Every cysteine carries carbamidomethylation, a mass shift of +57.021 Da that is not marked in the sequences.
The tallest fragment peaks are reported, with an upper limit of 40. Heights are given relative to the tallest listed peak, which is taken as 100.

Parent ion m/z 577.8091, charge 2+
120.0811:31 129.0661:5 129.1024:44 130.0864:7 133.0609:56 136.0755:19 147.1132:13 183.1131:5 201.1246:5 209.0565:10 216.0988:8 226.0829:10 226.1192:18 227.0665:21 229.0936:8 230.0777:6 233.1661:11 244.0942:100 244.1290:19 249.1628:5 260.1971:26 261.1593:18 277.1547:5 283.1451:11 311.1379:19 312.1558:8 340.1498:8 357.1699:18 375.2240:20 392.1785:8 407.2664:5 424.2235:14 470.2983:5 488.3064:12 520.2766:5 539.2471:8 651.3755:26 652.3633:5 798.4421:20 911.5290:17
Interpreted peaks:
- y2+ +KL, 260.1971
- y3+ +D, 375.2240
- y4+ +L, 488.3064
- y5+ +Y, 651.3755
- y6+ +F, 798.4421
- y7+ +L, 911.5290
- b2+ +DQ, 244.0942
- b3+ +L, 357.1699
- y4-H2O+, 470.2983
- b2-H2O+, 226.0829
- b2-NH3+, 227.0665
- b3-NH3+, 340.1498
- a2+, 216.0988
- int. LF-CO, 233.1661
- int. DK, 244.1290
- int. LF, 261.1593
- int. YL, 277.1547
- int. FY-CO, 283.1451
- int. FY, 311.1379
- int. LFY, 424.2235
- int. YLDK, 520.2766
- int. FYLD, 539.2471
- imm F, 120.0811
- imm Y, 136.0755
Peptide call: DQLFYLDKL
Match probability: 0.99
Next best: none
Molecular formula: C55H83N11O16
Calculated monoisotopic mass: 1153.6019 Da
Precursor error: +1.5 ppm
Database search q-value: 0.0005
Measured neutral mass: 1153.604 Da
Stretches of unproven order: D1-Q2, K8-L9

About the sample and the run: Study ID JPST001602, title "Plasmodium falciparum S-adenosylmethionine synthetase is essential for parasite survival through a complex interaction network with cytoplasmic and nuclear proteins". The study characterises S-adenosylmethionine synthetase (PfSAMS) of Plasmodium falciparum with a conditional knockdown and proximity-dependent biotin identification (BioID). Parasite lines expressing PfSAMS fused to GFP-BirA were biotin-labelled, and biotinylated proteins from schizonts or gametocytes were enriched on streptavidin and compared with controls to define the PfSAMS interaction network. Sample details: organism: Plasmodium falciparum; strain: NF54; extract: streptavidin pull-down of biotinylated proteins; method: nanoLC-MS/MS Orbitrap Exploris 480 DDA positive mode. Proteolytic enzyme: trypsin. MS/MS fragmentation: HCD.